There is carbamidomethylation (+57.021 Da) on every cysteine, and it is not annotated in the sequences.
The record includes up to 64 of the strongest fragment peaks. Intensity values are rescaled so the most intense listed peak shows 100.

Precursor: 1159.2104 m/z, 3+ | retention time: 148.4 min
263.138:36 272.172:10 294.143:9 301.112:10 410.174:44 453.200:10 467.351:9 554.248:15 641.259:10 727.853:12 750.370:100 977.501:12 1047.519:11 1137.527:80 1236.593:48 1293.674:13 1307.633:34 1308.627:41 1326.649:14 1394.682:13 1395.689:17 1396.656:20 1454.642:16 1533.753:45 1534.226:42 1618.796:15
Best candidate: YVM[+15.9949]PPLYSSLHDISDEFASAVCNLPVTYDR
Certainty: 0.90
Modifications: oxidation on M3
Formula: C155H231N37O50S2
Error: -0.5 ppm
Bonds covered: 10 of 29
Observed mass: 3474.609 Da
Order not shown by the fragments: Y1-V2, P4-A18, N23-L24, P25-V26, Y28-R30
Assigned peaks: {"y3": 453.200, "y4": 554.248, "y6": 750.370, "y8": 977.501, "y9": 1137.527, "y10": 1236.593, "y11": 1307.633, "y12": 1394.682, "y27²⁺": 1533.753, "b2": 263.138, "b3": 410.174, "y11 iso1": 1308.627, "y12 iso1": 1395.689}

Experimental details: The sample is from Mytilus edulis. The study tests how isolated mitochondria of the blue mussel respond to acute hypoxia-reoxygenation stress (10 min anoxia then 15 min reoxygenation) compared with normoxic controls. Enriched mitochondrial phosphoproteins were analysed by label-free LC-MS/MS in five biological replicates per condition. Conditions of this sample: material: digestive gland mitochondria; extract: phosphoprotein enrichment; treatment: hypoxia-reoxygenation (10 min anoxia, 15 min reoxygenation). The digest was prepared with trypsin. Mass spectrometer: Q Exactive.